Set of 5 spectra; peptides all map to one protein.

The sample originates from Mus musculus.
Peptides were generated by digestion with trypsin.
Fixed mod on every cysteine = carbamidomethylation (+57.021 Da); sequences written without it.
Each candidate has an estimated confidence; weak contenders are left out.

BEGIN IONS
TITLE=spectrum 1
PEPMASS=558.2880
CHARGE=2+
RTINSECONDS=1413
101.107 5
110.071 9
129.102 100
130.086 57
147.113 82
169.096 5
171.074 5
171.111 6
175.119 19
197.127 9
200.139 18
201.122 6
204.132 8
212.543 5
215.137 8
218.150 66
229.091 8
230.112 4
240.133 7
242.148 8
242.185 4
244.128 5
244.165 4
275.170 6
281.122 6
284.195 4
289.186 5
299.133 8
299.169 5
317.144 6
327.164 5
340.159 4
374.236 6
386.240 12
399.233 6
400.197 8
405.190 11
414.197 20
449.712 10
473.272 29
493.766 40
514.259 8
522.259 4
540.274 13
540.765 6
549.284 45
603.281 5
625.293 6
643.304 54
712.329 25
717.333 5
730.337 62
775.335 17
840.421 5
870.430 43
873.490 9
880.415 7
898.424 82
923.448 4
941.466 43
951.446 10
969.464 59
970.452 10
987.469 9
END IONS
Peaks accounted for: {"129.102": "y1-H2O", "147.113": "y1", "898.424": "b8", "218.150": "y2", "730.337": "b6", "969.464": "b9", "130.086": "y1-NH3", "643.304": "b5", "549.284": "parent-H2O 2+", "870.430": "a8", "941.466": "a9", "493.766": "y9 2+", "473.272": "y5", "712.329": "b6-H2O", "414.197": "b7 2+", "200.139": "y2-H2O", "386.240": "y4", "405.190": "b7-H2O 2+", "449.712": "b8 2+", "951.446": "b9-H2O", "215.137": "a2", "514.259": "LRED internal", "240.133": "PAA internal", "880.415": "b8-H2O", "399.233": "b3", "201.122": "y2-NH3", "625.293": "b5-H2O", "289.186": "y3", "327.164": "SPAA internal", "169.096": "PA internal", "101.107": "immonium K"}
ID: ELREDSPAAK (prob. 99%)

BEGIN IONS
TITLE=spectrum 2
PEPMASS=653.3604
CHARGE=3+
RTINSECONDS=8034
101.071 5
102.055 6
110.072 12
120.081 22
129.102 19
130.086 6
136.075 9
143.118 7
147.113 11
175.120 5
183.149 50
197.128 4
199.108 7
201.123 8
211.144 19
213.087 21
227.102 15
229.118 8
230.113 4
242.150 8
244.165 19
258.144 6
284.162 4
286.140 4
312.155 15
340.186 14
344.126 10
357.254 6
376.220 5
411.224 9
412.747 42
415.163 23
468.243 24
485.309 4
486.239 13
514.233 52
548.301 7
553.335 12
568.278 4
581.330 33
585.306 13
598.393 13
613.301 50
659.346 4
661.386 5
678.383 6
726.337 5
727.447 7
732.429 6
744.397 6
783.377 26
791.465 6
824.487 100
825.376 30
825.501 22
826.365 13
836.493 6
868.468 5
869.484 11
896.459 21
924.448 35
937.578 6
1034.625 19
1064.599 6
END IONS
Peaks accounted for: {"824.487": "y7", "514.233": "b5", "183.149": "PL-CO internal", "613.301": "b6", "412.747": "y7 2+", "924.448": "b9", "581.330": "PELQL internal", "825.376": "b8", "468.243": "PELQ internal", "415.163": "PDMA internal", "213.087": "PD internal", "244.165": "y2", "211.144": "PL internal", "1034.625": "y9", "129.102": "y1-H2O", "227.102": "PE internal", "312.155": "b3", "340.186": "LPE internal", "585.306": "a6", "598.393": "y5", "486.239": "a5", "147.113": "y1", "344.126": "PDM internal", "411.224": "VPDV internal", "242.150": "LQ internal", "199.108": "PE-CO internal", "130.086": "y1-NH3", "937.578": "y8", "102.055": "immonium E", "678.383": "PLPELQ internal", "357.254": "y3", "101.071": "immonium Q", "197.128": "b2", "485.309": "y4", "284.162": "a3"}
ID: VPDMAVPDVPLPELQLPK (prob. 99%)
Likely co-fragmented peptide: VIHDNFGIVEGLM[+15.9949]TTVHAITATQK, charge 4, m/z 653.59; its peaks: y3 376.220, y5 548.301, y6 661.386, y7 732.429, b7 783.377, y8 869.484, b8 896.459

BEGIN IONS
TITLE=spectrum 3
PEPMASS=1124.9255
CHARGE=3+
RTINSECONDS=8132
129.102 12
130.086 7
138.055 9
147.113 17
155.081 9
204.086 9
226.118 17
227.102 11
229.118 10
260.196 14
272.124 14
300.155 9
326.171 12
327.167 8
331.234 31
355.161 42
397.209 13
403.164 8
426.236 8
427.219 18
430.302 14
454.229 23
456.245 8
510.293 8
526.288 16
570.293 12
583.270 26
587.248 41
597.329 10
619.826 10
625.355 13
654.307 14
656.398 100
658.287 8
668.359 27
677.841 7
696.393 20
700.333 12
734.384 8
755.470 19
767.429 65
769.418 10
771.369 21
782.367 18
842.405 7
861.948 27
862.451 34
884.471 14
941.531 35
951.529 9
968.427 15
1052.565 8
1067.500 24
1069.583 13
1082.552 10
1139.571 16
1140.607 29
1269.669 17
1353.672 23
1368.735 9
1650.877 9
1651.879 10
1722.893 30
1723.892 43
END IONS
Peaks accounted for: {"656.398": "y6", "767.429": "b8", "1723.892": "y17 isotope", "355.161": "PGAE internal", "587.248": "PSMGVD internal", "941.531": "y9", "862.451": "y17 2+ isotope", "331.234": "y3", "1722.893": "y17", "861.948": "y17 2+", "583.270": "PGAEVE internal", "1353.672": "b14", "454.229": "PGAEV internal", "696.393": "b7", "755.470": "y7", "427.219": "PTLD internal", "147.113": "y1", "226.118": "PGA internal", "1269.669": "y12", "526.288": "b5", "1139.571": "b12", "430.302": "y4", "272.124": "GVD internal", "260.196": "y2", "625.355": "b6", "1069.583": "y10", "397.209": "PEVA internal", "326.171": "EVP internal", "129.102": "y1-H2O", "227.102": "PE internal", "229.118": "LD internal", "1082.552": "b11", "1651.879": "b17 isotope", "155.081": "PG internal", "1368.735": "y13", "300.155": "DLA internal", "1650.877": "b17", "510.293": "PEVAL internal", "327.167": "AAPS internal", "1052.565": "y10-NH3", "403.164": "MGVD internal", "130.086": "y1-NH3"}
ID: VPTLDVAAPSMGVDLALPGAEVEAQGEVPEVALK (prob. 99%)

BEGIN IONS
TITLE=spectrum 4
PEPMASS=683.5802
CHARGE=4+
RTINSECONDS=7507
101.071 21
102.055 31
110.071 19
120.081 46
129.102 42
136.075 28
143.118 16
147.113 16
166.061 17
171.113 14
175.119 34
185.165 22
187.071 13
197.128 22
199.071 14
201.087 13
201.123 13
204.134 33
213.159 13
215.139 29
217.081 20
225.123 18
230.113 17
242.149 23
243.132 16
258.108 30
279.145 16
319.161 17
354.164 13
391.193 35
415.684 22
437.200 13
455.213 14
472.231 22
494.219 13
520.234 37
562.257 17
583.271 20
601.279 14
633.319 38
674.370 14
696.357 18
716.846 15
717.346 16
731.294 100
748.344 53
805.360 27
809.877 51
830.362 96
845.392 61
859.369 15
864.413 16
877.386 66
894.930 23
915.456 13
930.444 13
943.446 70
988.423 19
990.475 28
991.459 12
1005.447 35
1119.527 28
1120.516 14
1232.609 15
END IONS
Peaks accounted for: {"731.294": "b7", "830.362": "b8", "943.446": "b9", "845.392": "y16 2+", "748.344": "y6", "809.877": "y15 2+", "129.102": "y1-H2O", "204.134": "y2", "102.055": "immonium E", "258.108": "AGE internal", "215.139": "EL-CO internal", "1119.527": "y10", "990.475": "y9", "805.360": "y7", "894.930": "y17 2+", "415.684": "b8 2+", "472.231": "b9 2+", "185.165": "VL-CO internal", "217.081": "SE internal", "225.123": "EL-H2O internal", "319.161": "y3", "562.257": "y5", "243.132": "EL internal", "143.118": "VA-CO internal", "717.346": "y13 2+ isotope", "147.113": "y1", "716.846": "y13 2+", "1232.609": "y11", "199.071": "SE-H2O internal", "171.113": "VA internal", "915.456": "a9", "201.087": "EA internal", "213.159": "VL internal", "187.071": "AD internal"}
ID: GRDSEADVLVAGEAELEGKGWGWDGK (prob. 99%)

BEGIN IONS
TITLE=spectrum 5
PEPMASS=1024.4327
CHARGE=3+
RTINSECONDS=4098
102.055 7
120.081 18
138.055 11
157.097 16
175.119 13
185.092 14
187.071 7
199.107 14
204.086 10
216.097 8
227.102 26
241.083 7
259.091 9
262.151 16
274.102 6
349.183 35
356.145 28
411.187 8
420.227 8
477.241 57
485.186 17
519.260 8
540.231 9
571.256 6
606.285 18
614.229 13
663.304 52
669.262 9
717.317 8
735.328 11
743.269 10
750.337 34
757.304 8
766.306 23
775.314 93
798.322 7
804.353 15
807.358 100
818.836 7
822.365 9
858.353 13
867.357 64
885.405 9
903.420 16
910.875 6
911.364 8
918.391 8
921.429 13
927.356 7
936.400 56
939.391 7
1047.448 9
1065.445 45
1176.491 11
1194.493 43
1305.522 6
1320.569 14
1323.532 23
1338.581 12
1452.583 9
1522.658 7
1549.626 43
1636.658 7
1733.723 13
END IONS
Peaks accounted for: {"807.358": "y9", "775.314": "y15 2+", "867.357": "y17 2+", "477.241": "y5", "936.400": "y10", "663.304": "y7", "1065.445": "y11", "1194.493": "y12", "1549.626": "y15", "349.183": "y3", "750.337": "y8", "356.145": "PEE internal", "227.102": "PE internal", "766.306": "y15-H2O 2+", "1323.532": "y13", "120.081": "immonium F", "606.285": "b6", "485.186": "PEEE internal", "903.420": "b9-H2O", "262.151": "y2", "157.097": "b2", "804.353": "b8-H2O", "1320.569": "b14-H2O", "185.092": "SP internal", "199.107": "PE-CO internal", "921.429": "b9", "858.353": "y17-H2O 2+", "1733.723": "y17", "175.119": "y1", "614.229": "PEEEE internal", "1338.581": "b14", "735.328": "b7", "743.269": "PEEEEE internal", "1452.583": "y14", "540.231": "PSPEE internal", "822.365": "b8", "259.091": "EE internal", "717.317": "b7-H2O", "519.260": "b5", "411.187": "PSPE internal", "918.391": "y10-H2O", "216.097": "SQ internal", "1522.658": "b16", "1636.658": "y16", "187.071": "GE internal", "939.391": "y19 2+", "818.836": "y16 2+", "102.055": "immonium E", "241.083": "EE-H2O internal", "274.102": "SGE internal", "910.875": "y18 2+", "1305.522": "y13-H2O"}
ID: VGFSQSESVSGEGSPSPEEEEEGSGEGASSR (prob. 99%)

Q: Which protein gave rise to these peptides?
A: Periaxin (Prx, O55103).

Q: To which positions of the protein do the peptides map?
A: ELREDSPAAK (46-55), VPTLDVAAPSMGVDLALPGAEVEAQGEVPEVALK (323-356), VPDMAVPDVPLPELQLPK (684-701), GRDSEADVLVAGEAELEGKGWGWDGK (976-1001), VGFSQSESVSGEGSPSPEEEEEGSGEGASSR (1270-1300).

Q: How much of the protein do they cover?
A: Coverage by residue: 119 of 1391 (9%).